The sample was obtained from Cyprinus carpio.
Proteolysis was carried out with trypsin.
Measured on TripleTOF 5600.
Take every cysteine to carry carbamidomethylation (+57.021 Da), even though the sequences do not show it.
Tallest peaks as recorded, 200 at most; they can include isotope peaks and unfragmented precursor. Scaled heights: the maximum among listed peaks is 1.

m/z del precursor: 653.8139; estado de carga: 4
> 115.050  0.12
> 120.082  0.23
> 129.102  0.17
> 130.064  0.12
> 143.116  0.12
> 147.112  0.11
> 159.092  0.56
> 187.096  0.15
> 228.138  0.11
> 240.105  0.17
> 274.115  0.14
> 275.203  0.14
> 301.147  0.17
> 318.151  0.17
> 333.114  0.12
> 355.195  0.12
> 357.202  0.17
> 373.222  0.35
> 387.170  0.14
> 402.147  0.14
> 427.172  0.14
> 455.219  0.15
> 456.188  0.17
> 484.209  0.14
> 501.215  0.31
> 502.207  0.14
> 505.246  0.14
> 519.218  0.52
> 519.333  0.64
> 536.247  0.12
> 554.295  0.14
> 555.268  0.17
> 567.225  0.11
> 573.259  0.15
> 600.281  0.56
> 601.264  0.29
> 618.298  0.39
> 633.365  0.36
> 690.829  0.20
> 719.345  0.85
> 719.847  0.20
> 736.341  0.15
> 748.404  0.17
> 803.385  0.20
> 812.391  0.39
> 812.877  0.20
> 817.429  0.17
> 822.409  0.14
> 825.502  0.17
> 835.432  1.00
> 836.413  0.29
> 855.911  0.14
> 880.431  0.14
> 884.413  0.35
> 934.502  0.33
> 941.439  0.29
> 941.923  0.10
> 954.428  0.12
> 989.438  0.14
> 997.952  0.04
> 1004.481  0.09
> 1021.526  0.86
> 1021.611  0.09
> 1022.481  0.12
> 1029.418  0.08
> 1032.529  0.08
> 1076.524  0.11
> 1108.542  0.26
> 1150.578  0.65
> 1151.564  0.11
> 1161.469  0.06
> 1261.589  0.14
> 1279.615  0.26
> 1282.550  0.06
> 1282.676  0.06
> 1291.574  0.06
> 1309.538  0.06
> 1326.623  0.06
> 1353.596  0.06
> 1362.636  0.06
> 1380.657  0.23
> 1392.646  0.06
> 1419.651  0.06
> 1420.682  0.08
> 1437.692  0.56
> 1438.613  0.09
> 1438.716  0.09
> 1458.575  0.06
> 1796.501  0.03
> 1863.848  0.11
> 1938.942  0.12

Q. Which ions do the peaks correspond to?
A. 835.432 is y7, 1021.526 is y9, 719.345 is y13(2+), 1150.578 is y10, 519.333 is y4, 159.092 is W immonium, 600.281 is b6-H2O, 1437.692 is y13, 519.218 is b5, 812.391 is y14(2+), 618.298 is b6, 633.365 is y5, 884.413 is y16(2+), 373.222 is internal-PFK, 934.502 is y8, 501.215 is b5-H2O, 601.264 is b6-NH3, 941.439 is y17(2+), 1279.615 is y11, 120.082 is F immonium, 1380.657 is y12, 690.829 is y12(2+), 719.847 is y13(2+)+i, 803.385 is y14-H2O(2+), 817.429 is y7-H2O, 748.404 is y6, 129.102 is y1-H2O, 318.151 is b3, 275.203 is y2, 554.295 is b6-CH4SO, 1261.589 is y11-H2O, 502.207 is b5-NH3, 855.911 is y15(2+), 143.116 is a2, 1863.848 is y17-H2O, 147.112 is y1, 1420.682 is y13-NH3, 1362.636 is y12-H2O, 1419.651 is y13-H2O

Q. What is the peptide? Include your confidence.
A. VAM(+15.99)NSVINGSWGTEESVSDNPFKK 99%

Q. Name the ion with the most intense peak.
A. Peak m/z 835.432 -> y7: the last 7 residues (SDNPFKK), charge 1+.

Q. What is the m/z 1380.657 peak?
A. The ion observed at m/z 1380.657 is y12. It represents the last 12 residues (TEESVSDNPFKK), charge 1+.

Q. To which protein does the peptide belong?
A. Uncharacterized protein lgals4 isoform X3 (lgals4, A0A9R0BDJ3), residues 778 to 801; the same sequence is also encoded elsewhere (other genes: 1).

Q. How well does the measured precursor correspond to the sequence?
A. Theoretical m/z = 653.8129, thus error = +1.6 ppm.